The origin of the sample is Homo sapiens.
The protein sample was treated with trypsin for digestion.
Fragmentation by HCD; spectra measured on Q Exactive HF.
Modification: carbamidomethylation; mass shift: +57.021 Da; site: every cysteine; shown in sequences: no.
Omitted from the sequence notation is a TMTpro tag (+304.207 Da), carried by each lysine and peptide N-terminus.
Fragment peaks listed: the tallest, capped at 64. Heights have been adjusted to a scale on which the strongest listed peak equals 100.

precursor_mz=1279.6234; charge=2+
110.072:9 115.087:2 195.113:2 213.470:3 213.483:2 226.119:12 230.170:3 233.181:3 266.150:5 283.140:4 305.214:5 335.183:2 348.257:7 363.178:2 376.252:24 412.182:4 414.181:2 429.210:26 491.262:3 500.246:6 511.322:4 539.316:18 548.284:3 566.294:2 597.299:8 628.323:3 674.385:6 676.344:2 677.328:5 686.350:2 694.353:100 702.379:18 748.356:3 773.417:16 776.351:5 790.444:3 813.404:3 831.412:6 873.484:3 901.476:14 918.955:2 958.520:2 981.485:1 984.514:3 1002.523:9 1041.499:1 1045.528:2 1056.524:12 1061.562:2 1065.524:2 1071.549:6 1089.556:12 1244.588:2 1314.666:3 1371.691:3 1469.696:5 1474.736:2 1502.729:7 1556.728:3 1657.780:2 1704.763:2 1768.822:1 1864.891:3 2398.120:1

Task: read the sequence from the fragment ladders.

The precursor has m/z 1279.6234 and charge 2+, which gives a neutral mass of 2557.232 Da.

Series: y; read from: C-terminus; start: water plus a proton (19.018):
y? 429.210: +410.192 = a gap, left open
y? 500.246: +71.036 = A
y? 597.299: +97.053 = P
y? 694.353: +97.054 = P
y? 831.412: +137.059 = H
y? 1056.524: +225.112 = possibly P + Q
y? 1244.588: +188.064 = possibly G + M, or S + T
y? 1469.696: +225.108 = possibly P + Q
y? 1556.728: +87.032 = S
y? 1657.780: +101.052 = T
The gap from the last y ion to the whole peptide (MH+) is 900.46, which corresponds to a gap, left open

b ladder as read from the N-terminus, with a proton (1.007) as the base:
b1 376.252: +375.245 = A with the terminal +304.21
b2 539.316: +163.064 = Y
b3 702.379: +163.063 = Y
b4 773.417: +71.038 = A
b5 901.476: +128.059 = Q
b6 1002.523: +101.047 = T
b7 1089.556: +87.033 = S
b9 1314.666: +225.110 = possibly P + Q
b10 1371.691: +57.025 = G
b11 1502.729: +131.038 = M
b? 1864.891: +362.162 = a gap, left open

The steps fix AYYAQTS<225.110>GM<225.112>HPPA<410.192>, where a mass stands for residues that they leave open.

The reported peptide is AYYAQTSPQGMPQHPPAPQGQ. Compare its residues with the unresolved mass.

- PQ: calculated 225.111, observed 225.110
- PQ: calculated 225.111, observed 225.112
- PQGQ: calculated 410.191, observed 410.192
The peptide's calculated mass is 2557.234 Da.

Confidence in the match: very strong
Assignments: y7 = 694.35 | y4 = 429.21 | b1 = 376.25 | b2 = 539.32 | b3 = 702.38 | b4 = 773.42 | b5 = 901.48 | int(PQ) = 226.12 | b7 = 1089.56 | y10 = 1056.52 | b6 = 1002.52 | immonium H = 110.07 | y6 = 597.30 | b11 = 1502.73 | a1 = 348.26 | a3 = 674.39 | b7-H2O = 1071.55 | y8 = 831.41 | y5 = 500.25 | y14 = 1469.70 | int(PPA) = 266.15 | y7-NH3 = 677.33 | intact tag = 305.21 | int(PQG) = 283.14 | a2 = 511.32 | y4-NH3 = 412.18 | int(PPAPQ) = 491.26 | b9 = 1314.67 | int(PQHPPA) = 628.32 | int(PPAPQG) = 548.28 | b10 = 1371.69 | b14 = 1864.89 | a5 = 873.48 | b6-H2O = 984.51 | y15 = 1556.73 | int(PQH) = 363.18 | y12 = 1244.59 | int(PP) = 195.11 | a7 = 1061.56 | b17++ = 1065.52 | int(PQGM) = 414.18 | a11 = 1474.74 | y16 = 1657.78 | y17-NH3 = 1768.82 | b15++ = 981.49